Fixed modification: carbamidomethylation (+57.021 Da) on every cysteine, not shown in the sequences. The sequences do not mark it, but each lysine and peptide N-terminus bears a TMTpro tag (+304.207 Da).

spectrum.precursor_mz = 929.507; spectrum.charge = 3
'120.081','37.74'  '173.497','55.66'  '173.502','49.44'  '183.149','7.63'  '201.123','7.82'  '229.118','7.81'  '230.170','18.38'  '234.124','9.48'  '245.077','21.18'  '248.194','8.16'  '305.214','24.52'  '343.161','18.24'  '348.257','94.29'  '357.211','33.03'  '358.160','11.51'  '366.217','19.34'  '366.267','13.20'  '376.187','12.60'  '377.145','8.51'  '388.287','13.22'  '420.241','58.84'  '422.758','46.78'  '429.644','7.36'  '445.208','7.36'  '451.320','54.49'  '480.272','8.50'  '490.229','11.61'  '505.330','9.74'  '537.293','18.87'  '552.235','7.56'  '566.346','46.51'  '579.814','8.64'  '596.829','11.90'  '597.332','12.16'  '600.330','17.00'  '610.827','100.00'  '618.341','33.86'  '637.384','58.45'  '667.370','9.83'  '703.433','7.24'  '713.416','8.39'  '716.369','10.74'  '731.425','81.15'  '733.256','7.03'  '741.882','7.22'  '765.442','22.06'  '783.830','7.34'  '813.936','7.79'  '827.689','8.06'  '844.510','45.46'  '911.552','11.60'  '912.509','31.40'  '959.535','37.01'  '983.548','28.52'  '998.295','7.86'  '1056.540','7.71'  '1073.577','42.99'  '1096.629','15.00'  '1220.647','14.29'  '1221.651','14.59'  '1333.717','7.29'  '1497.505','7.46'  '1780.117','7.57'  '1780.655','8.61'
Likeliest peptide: DPTLLDNFLDEIIAFQADK
Conf.: 0.99
Formula: C115[13C]14H202N24[15N]4O39; Calculated mass: 2785.5035 Da; Matched intensity: 54%; Backbone bonds with an ion: 14 of 18; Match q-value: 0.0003; Source protein: Symplekin scaffold protein (Sympk, A0A0G2K1E5); Position in protein: 184-202; Protein's organism: Rattus norvegicus; Measured neutral mass: 2785.499 Da
Peak assignments: y1 (451.320); y2 (566.346); y3 (637.384); y4 (765.442); y5 (912.509); y6 (983.548); y7 (1096.629); b1 (420.241); b3 (618.341); b4 (731.425); b5 (844.510); b6 (959.535); b7 (1073.577); b8 (1220.647); b3-H2O (600.330); b4-H2O (713.416); a4 (703.433); internal LD-CO (201.123); internal LD (229.118); internal DE (245.077); internal LDN (343.161); internal LDE (358.160); internal FLD (376.187); internal DNF (377.145); internal LDNF (490.229); immonium F (120.081); cleaved tag (305.214); b8 M+1 (1221.651)

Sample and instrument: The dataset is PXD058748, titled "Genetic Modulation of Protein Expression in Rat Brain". The sample material stems from Rattus norvegicus. Sample details: material: whole brain. Peptides were produced with trypsin as the protease. The peptide ions were fragmented by HCD; the mass spectrometer was Orbitrap Fusion.